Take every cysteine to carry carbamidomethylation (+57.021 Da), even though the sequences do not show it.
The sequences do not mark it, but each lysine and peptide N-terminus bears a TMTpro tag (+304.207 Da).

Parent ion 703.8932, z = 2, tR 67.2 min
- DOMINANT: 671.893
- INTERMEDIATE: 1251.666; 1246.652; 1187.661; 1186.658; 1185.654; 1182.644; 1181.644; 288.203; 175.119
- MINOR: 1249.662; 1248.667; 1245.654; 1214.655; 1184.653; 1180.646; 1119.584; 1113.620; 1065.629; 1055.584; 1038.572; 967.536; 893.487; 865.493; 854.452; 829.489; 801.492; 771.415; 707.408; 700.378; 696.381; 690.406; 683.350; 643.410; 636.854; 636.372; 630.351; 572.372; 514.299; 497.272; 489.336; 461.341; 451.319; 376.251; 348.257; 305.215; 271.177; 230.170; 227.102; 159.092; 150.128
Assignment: ALM(ox)AWPELR (very high)
Modified residues: oxidation on M3; Bond coverage: 7 of 8; From protein: Cxx1c protein (Rtl8c, Q9D6I0); Residues: 10-18; Measured neutral mass: 1405.772 Da; Peptide ends: one end was not made by the enzyme
Peak annotations: {"159.092": "immonium W", "175.119": "y1", "271.177": "y2-NH3", "288.203": "y2", "305.215": "intact tag", "348.257": "a1", "376.251": "b1", "461.341": "a2", "489.336": "b2", "497.272": "y4-NH3", "514.299": "y4", "572.372": "b3-CH4SO", "636.372": "b3", "643.410": "b4-CH4SO", "671.893": "prec-CH4SO++", "683.350": "y5-NH3", "700.378": "y5", "707.408": "b4", "771.415": "y6", "829.489": "b5-CH4SO", "854.452": "y7-CH4SO", "865.493": "a5", "893.487": "b5", "967.536": "y8-CH4SO", "1055.584": "b7-CH4SO", "1119.584": "b7", "1214.655": "b8-H2O"}

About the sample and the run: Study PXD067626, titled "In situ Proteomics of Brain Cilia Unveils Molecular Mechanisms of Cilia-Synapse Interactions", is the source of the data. Organism(s): Mus musculus. Recorded for this sample: extract: streptavidin-enriched biotinylated proteins; fraction: fraction 10. Proteins were proteolysed with trypsin. Fragmentation | HCD.